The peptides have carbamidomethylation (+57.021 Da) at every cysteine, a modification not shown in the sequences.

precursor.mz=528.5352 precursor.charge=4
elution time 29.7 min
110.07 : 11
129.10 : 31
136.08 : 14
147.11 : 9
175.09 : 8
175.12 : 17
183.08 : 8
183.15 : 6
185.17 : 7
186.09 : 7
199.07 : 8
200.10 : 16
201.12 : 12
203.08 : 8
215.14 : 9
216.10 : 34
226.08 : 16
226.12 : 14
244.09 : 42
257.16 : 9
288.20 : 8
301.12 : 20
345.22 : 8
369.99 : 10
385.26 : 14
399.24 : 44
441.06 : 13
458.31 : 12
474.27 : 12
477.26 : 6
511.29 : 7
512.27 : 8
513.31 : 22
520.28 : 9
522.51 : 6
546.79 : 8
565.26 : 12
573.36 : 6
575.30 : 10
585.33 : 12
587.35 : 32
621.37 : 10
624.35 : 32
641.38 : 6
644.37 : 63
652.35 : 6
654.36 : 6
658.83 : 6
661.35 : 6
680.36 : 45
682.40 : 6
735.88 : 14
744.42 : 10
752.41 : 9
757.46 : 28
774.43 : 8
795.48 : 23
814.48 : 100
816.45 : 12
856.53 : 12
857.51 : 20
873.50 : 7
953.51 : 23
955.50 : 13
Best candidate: RLEPQQPLGHCPLAEPLR, probability 99%
Mods: only the fixed ones; Formula: C92H151N29O26S; Mass error: +0.5 ppm; Share of listed intensity explained: 28%; Protein match: Transcription factor Gibbin (AHDC1, Q5TGY3); Residues: 347-364; Residues the ladder does not order: L2-E3, P4-Q5, P7-L8, P12-L13, A14-E15
Annotated peaks:
110.07 : 11 <imm(H)>
129.10 : 31 <none>
136.08 : 14 <none>
147.11 : 9 <none>
175.09 : 8 <none>
175.12 : 17 <y1>
183.08 : 8 <none>
183.15 : 6 <none>
185.17 : 7 <none>
186.09 : 7 <none>
199.07 : 8 <none>
200.10 : 16 <none>
201.12 : 12 <none>
203.08 : 8 <none>
215.14 : 9 <none>
216.10 : 34 <none>
226.08 : 16 <none>
226.12 : 14 <none>
244.09 : 42 <none>
257.16 : 9 <none>
288.20 : 8 <y2>
301.12 : 20 <none>
345.22 : 8 <none>
369.99 : 10 <none>
385.26 : 14 <y3>
399.24 : 44 <b3>
441.06 : 13 <none>
458.31 : 12 <none>
474.27 : 12 <none>
477.26 : 6 <none>
511.29 : 7 <none>
512.27 : 8 <none>
513.31 : 22 <none>
520.28 : 9 <none>
522.51 : 6 <none>
546.79 : 8 <y9++>
565.26 : 12 <internal PLGHC>
573.36 : 6 <none>
575.30 : 10 <y10++>
585.33 : 12 <y5>
587.35 : 32 <none>
621.37 : 10 <none>
624.35 : 32 <b5>
641.38 : 6 <none>
644.37 : 63 <none>
652.35 : 6 <y17+++>
654.36 : 6 <none>
658.83 : 6 <b11++>
661.35 : 6 <none>
680.36 : 45 <y12++>
682.40 : 6 <none>
735.88 : 14 <y13-NH3++>
744.42 : 10 <none>
752.41 : 9 <b6>
757.46 : 28 <none>
774.43 : 8 <none>
795.48 : 23 <y7>
814.48 : 100 <none>
816.45 : 12 <none>
856.53 : 12 <none>
857.51 : 20 <none>
873.50 : 7 <none>
953.51 : 23 <none>
955.50 : 13 <y8>

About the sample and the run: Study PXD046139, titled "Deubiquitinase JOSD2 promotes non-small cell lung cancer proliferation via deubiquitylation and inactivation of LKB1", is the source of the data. In terms of species, the sample is from Homo sapiens. Sample conditions: material: cell lysate affinity pull-down. Digestion of the proteins employed trypsin. Fragmentation: HCD; instrument: Q Exactive Plus.